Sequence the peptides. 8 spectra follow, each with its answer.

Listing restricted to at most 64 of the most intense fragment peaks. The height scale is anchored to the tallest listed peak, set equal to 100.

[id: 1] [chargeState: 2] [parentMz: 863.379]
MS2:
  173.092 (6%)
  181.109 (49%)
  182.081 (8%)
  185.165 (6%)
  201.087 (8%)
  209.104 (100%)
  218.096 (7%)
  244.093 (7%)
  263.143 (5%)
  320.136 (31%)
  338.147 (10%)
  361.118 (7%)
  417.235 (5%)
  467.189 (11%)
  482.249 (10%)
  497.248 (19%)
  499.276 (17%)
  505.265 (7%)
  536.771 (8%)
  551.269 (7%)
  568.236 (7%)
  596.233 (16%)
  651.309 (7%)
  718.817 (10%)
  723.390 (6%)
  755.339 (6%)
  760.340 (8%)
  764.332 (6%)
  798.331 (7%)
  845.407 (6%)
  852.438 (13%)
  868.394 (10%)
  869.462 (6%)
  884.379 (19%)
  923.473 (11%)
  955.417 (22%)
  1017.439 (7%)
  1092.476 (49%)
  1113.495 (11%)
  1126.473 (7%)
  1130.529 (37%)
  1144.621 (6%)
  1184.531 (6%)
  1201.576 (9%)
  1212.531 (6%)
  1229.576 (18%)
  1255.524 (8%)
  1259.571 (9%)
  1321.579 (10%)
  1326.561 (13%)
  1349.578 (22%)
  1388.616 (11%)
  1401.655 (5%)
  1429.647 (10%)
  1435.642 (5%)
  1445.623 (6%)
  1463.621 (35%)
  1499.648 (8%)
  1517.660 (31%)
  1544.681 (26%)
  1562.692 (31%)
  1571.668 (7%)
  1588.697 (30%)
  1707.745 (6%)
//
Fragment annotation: 263.143 is y2; 1130.529 is y10; 1259.571 is y11; 1388.616 is y12; 1517.660 is y13; 1588.697 is y14; 209.104 is b2; 338.147 is b3; 467.189 is b4; 596.233 is b5; 1092.476 is b10; 1349.578 is b12; 1463.621 is b13; 1113.495 is y10-NH3; 1499.648 is y13-H2O; 1571.668 is y14-NH3; 320.136 is b3-H2O; 181.109 is a2; 568.236 is a5; 1321.579 is a12; 173.092 is internal-AE-CO; 201.087 is internal-AE; 244.093 is internal-DQ; 497.248 is internal-PRGAD
First choice: HAEEEPRGADQENML, 99%

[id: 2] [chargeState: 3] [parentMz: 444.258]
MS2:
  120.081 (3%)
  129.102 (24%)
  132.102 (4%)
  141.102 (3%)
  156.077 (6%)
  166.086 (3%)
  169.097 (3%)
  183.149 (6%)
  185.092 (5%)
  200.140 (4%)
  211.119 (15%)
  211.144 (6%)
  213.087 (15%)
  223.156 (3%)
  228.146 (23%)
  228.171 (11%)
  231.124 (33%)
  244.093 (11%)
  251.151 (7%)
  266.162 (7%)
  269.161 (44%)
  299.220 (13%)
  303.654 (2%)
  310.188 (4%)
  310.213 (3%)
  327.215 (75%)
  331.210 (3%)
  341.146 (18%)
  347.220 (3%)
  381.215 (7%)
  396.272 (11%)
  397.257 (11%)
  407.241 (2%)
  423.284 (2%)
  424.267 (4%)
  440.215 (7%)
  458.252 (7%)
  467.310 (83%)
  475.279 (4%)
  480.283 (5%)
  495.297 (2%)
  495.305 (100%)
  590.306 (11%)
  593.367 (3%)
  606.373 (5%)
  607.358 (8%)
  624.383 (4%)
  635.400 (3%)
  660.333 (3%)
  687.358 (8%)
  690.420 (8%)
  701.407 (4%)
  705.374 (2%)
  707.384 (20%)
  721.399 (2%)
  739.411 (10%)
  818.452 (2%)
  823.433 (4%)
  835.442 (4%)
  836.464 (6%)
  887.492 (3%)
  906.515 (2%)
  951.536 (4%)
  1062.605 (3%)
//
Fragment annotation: 132.102 is y1; 269.161 is y2; 397.257 is y3; 624.383 is y5; 739.411 is y6; 836.464 is y7; 228.146 is b2; 327.215 is b3; 424.267 is b4; 495.305 is b5; 707.384 is b7; 835.442 is b8; 1062.605 is b10; 251.151 is y2-H2O; 607.358 is y5-NH3; 721.399 is y6-H2O; 818.452 is y7-H2O; 211.119 is b2-NH3; 310.188 is b3-NH3; 407.241 is b4-NH3; 299.220 is a3; 396.272 is a4; 467.310 is a5; 141.102 is internal-PA-CO; 169.097 is internal-PA; 185.092 is internal-PD-CO; 213.087 is internal-PD; 228.171 is internal-VK; 244.093 is internal-DQ; 266.162 is internal-KH; 341.146 is internal-PDQ; 440.215 is internal-PDQV; 705.374 is internal-PDQVKH
First choice: ARVPAPDQVKHL, 99%

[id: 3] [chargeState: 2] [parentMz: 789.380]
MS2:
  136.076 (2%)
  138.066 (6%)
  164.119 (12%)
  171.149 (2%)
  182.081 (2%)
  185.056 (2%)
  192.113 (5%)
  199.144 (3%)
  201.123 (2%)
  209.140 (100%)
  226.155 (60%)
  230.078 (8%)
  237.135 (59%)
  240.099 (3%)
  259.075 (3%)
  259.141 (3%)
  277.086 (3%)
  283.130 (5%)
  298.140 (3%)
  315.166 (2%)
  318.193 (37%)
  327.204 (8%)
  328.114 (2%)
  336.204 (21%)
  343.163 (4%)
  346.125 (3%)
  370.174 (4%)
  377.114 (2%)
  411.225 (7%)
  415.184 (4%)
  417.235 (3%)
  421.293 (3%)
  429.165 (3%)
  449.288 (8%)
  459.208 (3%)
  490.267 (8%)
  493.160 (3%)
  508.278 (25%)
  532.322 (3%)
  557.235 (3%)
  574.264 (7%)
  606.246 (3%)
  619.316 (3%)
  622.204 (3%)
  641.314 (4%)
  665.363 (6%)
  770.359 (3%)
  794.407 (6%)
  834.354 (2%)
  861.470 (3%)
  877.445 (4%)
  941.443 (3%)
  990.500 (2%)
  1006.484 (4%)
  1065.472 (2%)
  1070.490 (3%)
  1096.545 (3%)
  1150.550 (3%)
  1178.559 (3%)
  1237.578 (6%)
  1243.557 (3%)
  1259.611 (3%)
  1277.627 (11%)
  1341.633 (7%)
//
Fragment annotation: 182.081 is y1; 283.130 is y2; 411.225 is y3; 508.278 is y4; 1341.633 is y11; 237.135 is b2; 336.204 is b3; 449.288 is b4; 665.363 is b6; 794.407 is b7; 941.443 is b8; 1070.490 is b9; 490.267 is y4-H2O; 619.316 is y5-H2O; 1065.472 is y9-CH4SO; 1178.559 is y10-CH4SO; 318.193 is b3-H2O; 532.322 is b5-H2O; 877.445 is b8-CH4SO; 1006.484 is b9-CH4SO; 1277.627 is b11-H2O; 209.140 is a2; 421.293 is a4; 171.149 is internal-VV-CO; 199.144 is internal-VV; 226.155 is internal-PK; 259.075 is internal-EM[Oxidation]-H2O; 277.086 is internal-EM[Oxidation]; 327.204 is internal-PKT; 328.114 is internal-TDE-H2O; 346.125 is internal-TDE; 459.208 is internal-LTDE; 493.160 is internal-TDEM[Oxidation]; 136.076 is Imm-Y
First choice: HVVLTDEM[Oxidation]EPKTY, 99%

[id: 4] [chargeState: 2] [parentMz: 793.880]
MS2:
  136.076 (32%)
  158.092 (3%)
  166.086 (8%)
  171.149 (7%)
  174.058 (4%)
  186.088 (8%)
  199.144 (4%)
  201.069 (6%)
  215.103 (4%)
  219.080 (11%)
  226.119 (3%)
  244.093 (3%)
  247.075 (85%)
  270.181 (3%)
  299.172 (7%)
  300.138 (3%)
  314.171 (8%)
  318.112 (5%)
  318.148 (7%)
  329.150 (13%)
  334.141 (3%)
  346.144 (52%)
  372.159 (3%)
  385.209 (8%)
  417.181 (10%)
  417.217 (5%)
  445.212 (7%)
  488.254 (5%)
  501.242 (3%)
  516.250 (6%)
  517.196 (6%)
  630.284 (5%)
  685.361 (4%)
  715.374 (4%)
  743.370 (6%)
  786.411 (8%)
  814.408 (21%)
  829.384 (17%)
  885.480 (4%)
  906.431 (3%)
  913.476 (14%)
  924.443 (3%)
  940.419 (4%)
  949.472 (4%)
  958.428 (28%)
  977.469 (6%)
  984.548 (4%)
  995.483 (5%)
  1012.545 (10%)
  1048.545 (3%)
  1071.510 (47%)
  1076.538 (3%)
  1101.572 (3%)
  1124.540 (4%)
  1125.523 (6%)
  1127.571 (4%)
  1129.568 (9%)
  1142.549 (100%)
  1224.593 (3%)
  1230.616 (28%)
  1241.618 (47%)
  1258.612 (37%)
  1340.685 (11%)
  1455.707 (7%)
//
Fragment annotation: 166.086 is y1; 329.150 is y2; 829.384 is y6; 958.428 is y7; 1071.510 is y8; 1142.549 is y9; 1241.618 is y10; 1340.685 is y11; 1455.707 is y12; 247.075 is b2; 346.144 is b3; 445.212 is b4; 516.250 is b5; 1129.568 is b10; 1258.612 is b11; 940.419 is y7-H2O; 1124.540 is y9-H2O; 1125.523 is y9-NH3; 1224.593 is y10-NH3; 219.080 is a2; 318.148 is a3; 417.217 is a4; 488.254 is a5; 1101.572 is a10; 1230.616 is a11; 171.149 is internal-VV-CO; 199.144 is internal-VV; 215.103 is internal-DV; 244.093 is internal-NE; 270.181 is internal-VVA; 314.171 is internal-DVV; 385.209 is internal-DVVA; 501.242 is internal-ERTN; 136.076 is Imm-Y
First choice: MDVVAIERTNEYF, 99%

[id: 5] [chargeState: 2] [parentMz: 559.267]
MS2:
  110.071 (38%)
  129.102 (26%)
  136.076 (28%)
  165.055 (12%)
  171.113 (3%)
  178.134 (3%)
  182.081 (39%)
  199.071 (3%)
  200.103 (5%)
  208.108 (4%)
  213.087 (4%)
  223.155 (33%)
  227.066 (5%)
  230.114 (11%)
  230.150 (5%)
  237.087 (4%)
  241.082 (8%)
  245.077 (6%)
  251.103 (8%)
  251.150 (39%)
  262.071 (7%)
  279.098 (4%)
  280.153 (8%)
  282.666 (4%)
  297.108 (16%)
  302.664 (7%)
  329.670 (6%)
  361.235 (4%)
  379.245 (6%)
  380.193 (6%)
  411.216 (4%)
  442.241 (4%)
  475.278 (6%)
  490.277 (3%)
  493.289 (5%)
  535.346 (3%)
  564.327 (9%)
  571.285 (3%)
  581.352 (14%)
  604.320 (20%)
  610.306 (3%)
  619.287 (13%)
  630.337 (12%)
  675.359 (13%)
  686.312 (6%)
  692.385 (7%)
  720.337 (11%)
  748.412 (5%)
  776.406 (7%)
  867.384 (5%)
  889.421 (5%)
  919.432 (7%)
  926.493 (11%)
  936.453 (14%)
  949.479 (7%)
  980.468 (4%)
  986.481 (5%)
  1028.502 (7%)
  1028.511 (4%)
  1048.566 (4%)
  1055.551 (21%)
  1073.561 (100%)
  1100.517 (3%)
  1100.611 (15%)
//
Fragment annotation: 182.081 is y1; 297.108 is y2; 867.384 is y7; 980.468 is y8; 251.150 is b2; 379.245 is b3; 493.289 is b4; 564.327 is b5; 282.666 is b5 2+; 692.385 is b6; 411.216 is b7 2+; 936.453 is b8; 279.098 is y2-H2O; 361.235 is b3-H2O; 475.278 is b4-H2O; 675.359 is b6-NH3; 919.432 is b8-NH3; 223.155 is a2; 442.241 is internal-KNAQ; 110.071 is Imm-H; 136.076 is Imm-Y
First choice: HLKNAQEDY, 99%

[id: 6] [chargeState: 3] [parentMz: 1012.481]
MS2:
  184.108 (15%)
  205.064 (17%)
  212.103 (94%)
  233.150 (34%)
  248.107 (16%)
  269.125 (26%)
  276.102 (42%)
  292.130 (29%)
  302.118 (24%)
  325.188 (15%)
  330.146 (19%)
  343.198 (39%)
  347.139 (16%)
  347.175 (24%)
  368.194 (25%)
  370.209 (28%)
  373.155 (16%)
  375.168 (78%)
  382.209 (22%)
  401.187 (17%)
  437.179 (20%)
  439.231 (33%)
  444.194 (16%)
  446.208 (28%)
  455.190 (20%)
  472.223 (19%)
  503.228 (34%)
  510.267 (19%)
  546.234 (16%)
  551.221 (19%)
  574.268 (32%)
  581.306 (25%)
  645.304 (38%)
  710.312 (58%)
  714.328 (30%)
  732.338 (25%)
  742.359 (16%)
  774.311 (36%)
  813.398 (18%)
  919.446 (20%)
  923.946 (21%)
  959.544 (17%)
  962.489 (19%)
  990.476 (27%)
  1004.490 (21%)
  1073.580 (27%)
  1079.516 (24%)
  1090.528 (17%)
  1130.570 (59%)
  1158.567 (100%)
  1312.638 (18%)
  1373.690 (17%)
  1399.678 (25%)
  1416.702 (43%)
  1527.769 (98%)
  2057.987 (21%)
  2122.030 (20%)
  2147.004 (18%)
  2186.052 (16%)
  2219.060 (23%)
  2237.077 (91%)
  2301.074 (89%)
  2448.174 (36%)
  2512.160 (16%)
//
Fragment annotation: 233.150 is y2; 212.103 is b3; 269.125 is b4; 455.190 is b6; 919.446 is b11; 990.476 is b12; 1158.567 is b14; 1312.638 is b16; 1399.678 is b17; 1527.769 is b18; 2057.987 is b24; 2186.052 is b25; 2301.074 is b26; 2512.160 is b28; 343.198 is y3-H2O; 437.179 is b6-H2O; 551.221 is b8-H2O; 2237.077 is b26-CH4SO; 2448.174 is b28-CH4SO; 184.108 is a3; 1130.570 is a14; 276.102 is internal-GM[Oxidation]A; 302.118 is internal-PGM[Oxidation]; 370.209 is internal-PGSK; 373.155 is internal-PGM[Oxidation]A; 375.168 is internal-PNY; 503.228 is internal-PNYQ
First choice: GPGGGEGGPPRAPAPGSKPGM[Oxidation]AGTQDPNYQTL, 90%

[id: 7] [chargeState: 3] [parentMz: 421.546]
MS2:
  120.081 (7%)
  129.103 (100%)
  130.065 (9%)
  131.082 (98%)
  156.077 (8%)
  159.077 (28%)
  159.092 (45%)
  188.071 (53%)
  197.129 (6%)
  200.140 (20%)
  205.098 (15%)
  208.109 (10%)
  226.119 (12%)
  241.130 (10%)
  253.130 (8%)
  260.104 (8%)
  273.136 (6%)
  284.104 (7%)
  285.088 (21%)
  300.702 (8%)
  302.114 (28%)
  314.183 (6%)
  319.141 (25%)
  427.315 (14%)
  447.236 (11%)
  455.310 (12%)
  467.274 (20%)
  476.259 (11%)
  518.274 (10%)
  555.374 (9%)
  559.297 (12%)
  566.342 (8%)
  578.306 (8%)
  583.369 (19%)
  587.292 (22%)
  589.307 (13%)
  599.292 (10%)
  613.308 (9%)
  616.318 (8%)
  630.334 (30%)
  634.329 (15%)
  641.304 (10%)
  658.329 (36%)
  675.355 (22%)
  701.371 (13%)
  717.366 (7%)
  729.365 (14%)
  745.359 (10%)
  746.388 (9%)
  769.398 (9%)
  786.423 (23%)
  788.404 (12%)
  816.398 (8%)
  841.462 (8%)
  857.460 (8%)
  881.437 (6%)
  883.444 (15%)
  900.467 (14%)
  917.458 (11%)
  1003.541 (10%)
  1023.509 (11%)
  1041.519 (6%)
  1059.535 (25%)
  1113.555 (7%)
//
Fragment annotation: 205.098 is y1; 319.141 is y2; 447.236 is y3; 518.274 is y4; 159.077 is b2; 745.359 is b8; 816.398 is b9; 302.114 is y2-NH3; 599.292 is b7-H2O; 1041.519 is b11-NH3; 131.082 is a2; 717.366 is a8; 788.404 is a9; 314.183 is internal-AKN; 159.092 is Imm-W
First choice: SATRGGSQAKNW, 90%

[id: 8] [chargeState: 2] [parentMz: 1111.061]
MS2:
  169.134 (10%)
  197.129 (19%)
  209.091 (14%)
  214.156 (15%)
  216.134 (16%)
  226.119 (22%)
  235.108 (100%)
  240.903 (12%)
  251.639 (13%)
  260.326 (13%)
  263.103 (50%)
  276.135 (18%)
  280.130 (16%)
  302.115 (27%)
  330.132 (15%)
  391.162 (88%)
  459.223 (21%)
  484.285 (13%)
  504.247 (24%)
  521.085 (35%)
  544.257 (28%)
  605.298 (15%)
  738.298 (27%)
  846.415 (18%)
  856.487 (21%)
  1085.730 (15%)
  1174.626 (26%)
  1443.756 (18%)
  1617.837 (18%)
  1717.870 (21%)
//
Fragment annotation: 846.415 is y7; 1174.626 is y10; 1717.870 is y15; 263.103 is b2; 391.162 is b3; 504.247 is b4; 605.298 is b5; 302.115 is y2-NH3; 544.257 is y4-NH3; 235.108 is a2; 216.134 is internal-SK; 276.135 is internal-FQ; 330.132 is internal-AEE
First choice: DFQLTAEEISKIDGINKNW, 90%

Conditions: Organism(s): Caenorhabditis elegans. Protein cleavage by chymotrypsin.